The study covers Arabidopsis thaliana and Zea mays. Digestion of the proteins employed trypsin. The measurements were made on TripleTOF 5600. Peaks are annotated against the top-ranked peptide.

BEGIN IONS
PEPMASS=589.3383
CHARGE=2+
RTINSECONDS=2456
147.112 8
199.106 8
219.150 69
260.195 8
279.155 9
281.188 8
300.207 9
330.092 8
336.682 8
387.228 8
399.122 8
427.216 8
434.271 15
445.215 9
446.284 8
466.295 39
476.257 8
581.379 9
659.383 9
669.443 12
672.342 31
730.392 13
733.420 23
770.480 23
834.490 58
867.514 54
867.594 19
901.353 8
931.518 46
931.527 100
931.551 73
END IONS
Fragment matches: 931.527 [y8], 219.150 [a2], 834.490 [y7], 867.514 [y8-CH4SO], 672.342 [PTVM(+15.99)NI internal], 733.420 [y6], 770.480 [y7-CH4SO], 445.215 [PTVM(+15.99) internal], 147.112 [y1], 260.195 [y2]
Suggested sequence: FVPTVM(+15.99)NILK
Assignment confidence: 0.99
Mods: oxidation on M6; Theoretical neutral mass: 1176.6577 Da; Observed mass: 1176.662 Da; Stretches of unproven order: F1-V2, V5-I8